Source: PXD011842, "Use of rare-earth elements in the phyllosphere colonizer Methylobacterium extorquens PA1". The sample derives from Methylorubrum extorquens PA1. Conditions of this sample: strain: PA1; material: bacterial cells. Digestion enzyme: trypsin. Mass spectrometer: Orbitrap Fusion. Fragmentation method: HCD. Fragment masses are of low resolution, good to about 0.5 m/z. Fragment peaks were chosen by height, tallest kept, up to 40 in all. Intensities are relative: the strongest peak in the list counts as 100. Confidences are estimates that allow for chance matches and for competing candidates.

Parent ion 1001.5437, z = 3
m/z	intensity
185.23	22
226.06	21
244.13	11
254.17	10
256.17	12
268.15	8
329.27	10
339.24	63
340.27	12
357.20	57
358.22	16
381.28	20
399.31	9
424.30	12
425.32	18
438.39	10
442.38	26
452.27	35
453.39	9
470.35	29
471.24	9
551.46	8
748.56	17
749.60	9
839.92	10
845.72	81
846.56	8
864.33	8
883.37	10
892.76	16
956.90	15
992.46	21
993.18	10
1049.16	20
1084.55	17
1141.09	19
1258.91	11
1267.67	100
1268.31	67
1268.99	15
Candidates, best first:
1. IAATLPGVLALAQGGTAVGTGLNAHPEFAER [90%]
Modified residues: none; Theoretical neutral mass: 3001.5985 Da; Backbone bonds with an ion: 11 of 30; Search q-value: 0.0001; From protein: Fumarate hydratase class II (fumC, A0AAX3W8Y6); Order taken from the database: I1-A2, P6-V8, A10-L11, G15-H25, P26-R31
Peak labels: 339.24 (b4-H2O+); 357.20 (b4+); 452.27 (b5-H2O+); 470.35 (b5+); 442.38 (a5+); 185.23 (b2+); 992.46 (y20++); 1141.09 (y23++); 1084.55 (y22++); 748.56 (y6+); 892.76 (y18++); 358.22 (b4+ isotope); 956.90 (y19++); 256.17 (b3+); 1258.91 (b14-H2O+ or y26-NH3++); 329.27 (a4+); 453.39 (b5-H2O+ isotope); 471.24 (b5+ isotope); 749.60 (y6+ isotope); 864.33 (y17++)